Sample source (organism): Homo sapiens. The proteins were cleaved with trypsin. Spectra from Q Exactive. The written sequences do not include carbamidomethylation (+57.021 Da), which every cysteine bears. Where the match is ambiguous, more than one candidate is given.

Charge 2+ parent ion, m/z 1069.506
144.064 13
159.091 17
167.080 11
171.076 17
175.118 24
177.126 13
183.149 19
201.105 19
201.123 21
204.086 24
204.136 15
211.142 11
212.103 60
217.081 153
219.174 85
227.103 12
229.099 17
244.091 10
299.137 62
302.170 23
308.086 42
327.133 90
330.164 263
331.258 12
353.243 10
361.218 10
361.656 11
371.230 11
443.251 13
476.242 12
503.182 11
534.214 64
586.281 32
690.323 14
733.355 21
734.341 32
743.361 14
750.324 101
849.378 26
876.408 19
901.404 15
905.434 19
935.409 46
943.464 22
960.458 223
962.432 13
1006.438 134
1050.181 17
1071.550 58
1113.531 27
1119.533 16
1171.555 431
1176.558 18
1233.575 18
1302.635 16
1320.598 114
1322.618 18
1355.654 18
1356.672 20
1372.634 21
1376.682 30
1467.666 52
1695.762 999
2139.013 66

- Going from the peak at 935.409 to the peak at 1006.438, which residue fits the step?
  The gap amounts to 71.029; the matching residue is alanine (A) at residue mass 71.037.

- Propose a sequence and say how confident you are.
  1. SEIIPMFSNLASDEQDSVR (99%)

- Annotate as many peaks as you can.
  175.118 (y1), 361.218 (y3), 476.242 (y4), 733.355 (y6), 935.409 (y8), 1006.438 (y9), 1119.533 (y10), 1233.575 (y11), 1320.598 (y12), 1467.666 (y13), 734.341 (y13++), 1695.762 (y15), 217.081 (b2), 330.164 (b3), 443.251 (b4), 905.434 (b8), 302.170 (a3), 183.149 (int(IP-CO)), 201.105 (int(PM-CO)), 211.142 (int(IP)), 229.099 (int(PM)), 244.091 (int(QD)), 690.323 (int(PMFSNL))

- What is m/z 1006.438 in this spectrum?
  m/z 1006.438 is due to y9, that is, the last 9 residues (ASDEQDSVR), charge 1+.

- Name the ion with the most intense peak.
  m/z: 1695.762 | Ion: y15 | Description: the last 15 residues (PMFSNLASDEQDSVR), charge 1+

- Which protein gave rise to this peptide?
  Serine/threonine-protein phosphatase 2A 65 kDa regulatory subunit A alpha isoform (PPP2R1A, P30153), residues 203 to 221.

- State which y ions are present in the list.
  y1, y3, y4, y6, y8, y9, y10, y11, y12, y13 and y15.